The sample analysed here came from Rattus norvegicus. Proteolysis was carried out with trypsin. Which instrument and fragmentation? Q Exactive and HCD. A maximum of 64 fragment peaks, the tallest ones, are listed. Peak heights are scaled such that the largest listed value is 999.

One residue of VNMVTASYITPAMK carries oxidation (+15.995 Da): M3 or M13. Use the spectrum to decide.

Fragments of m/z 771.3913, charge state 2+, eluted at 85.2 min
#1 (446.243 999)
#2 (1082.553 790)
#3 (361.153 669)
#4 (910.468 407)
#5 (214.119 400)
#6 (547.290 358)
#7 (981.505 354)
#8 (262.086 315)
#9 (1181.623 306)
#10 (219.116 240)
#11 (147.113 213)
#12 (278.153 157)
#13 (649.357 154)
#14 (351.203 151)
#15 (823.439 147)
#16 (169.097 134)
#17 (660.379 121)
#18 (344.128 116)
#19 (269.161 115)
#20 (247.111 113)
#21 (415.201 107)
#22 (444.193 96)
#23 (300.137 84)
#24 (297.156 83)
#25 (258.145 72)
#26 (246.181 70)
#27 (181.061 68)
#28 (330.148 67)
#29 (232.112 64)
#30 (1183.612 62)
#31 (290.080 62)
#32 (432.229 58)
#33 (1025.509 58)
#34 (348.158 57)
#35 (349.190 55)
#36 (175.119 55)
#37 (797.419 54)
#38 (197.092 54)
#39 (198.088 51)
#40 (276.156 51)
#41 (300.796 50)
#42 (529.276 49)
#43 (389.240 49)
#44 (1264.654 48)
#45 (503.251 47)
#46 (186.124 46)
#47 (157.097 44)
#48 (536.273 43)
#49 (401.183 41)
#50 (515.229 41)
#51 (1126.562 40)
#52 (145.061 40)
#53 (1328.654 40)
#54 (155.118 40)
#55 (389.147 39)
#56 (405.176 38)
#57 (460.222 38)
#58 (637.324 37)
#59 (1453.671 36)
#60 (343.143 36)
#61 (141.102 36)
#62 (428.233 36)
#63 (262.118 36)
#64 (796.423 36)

Judged by b3+ at 361.153, y4+ at 446.243 and y10+ at 1082.553, the fit is to M3 and not to M13. M3 is the modified position, so the peptide reads VNM[Oxidation]VTASYITPAMK.

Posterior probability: 99%
Annotation: 147.11 = y1+ +K, 278.15 = y2+ +M, 349.19 = y3+ +A, 446.24 = y4+ +P, 547.29 = y5+ +T, 660.38 = y6+ +I, 823.44 = y7+ +Y, 910.47 = y8+ +S, 981.51 = y9+ +A, 1082.55 = y10+ +T, 1181.62 = y11+ +V, 1328.65 = y12+ +M[Oxidation], 214.12 = b2+ +VN, 361.15 = b3+ +M[Oxidation], 460.22 = b4+ +V, 428.23 = y4-H2O+, 529.28 = y5-H2O+, 1264.65 = y12-CH4SO+, 197.09 = b2-NH3+, 297.16 = b3-CH4SO+, 343.14 = b3-H2O+, 344.13 = b3-NH3+, 186.12 = a2+, 432.23 = a4+, 141.10 = internal PA-CO, 169.10 = internal PA, 219.12 = internal M[Oxidation]V-CO, 247.11 = internal M[Oxidation]V, 262.09 = internal NM[Oxidation], 300.14 = internal PAM, 330.15 = internal M[Oxidation]VT-H2O, 348.16 = internal M[Oxidation]VT, 401.18 = internal TPAM